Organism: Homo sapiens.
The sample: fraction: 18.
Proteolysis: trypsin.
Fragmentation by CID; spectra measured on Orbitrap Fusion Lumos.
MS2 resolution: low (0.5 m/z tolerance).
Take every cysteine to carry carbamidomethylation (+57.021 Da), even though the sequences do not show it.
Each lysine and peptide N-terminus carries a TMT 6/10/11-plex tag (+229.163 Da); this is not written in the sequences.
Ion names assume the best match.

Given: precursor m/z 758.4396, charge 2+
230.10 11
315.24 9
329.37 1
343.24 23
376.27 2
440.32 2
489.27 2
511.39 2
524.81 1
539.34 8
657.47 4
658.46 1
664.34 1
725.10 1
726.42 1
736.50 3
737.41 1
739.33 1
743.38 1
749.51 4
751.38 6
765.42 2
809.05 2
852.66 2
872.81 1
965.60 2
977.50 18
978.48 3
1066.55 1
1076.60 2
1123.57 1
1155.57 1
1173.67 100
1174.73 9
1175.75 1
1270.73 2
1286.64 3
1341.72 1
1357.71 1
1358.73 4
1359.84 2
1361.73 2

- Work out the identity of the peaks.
  751.38: y7
977.50: y9 +PE
1076.60: y10 +V
1173.67: y11 +P
343.24: b1 +L
440.32: b2 +P
539.34: b3 +V
765.42: b5 +PE
965.60: b7 +SI
1270.73: b10 +TGF
1341.72: b11 +A
315.24: a1
511.39: a3
749.51: parent-H2O 2+
978.48: y9 isotope
1174.73: y11 isotope

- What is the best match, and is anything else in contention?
  LPVPESITGFAR - 99%

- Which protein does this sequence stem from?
  CDGSH iron-sulfur domain-containing protein 2 (CISD2, Q8N5K1), residues 21 to 32.

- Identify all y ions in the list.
  y7, y9, y10 and y11.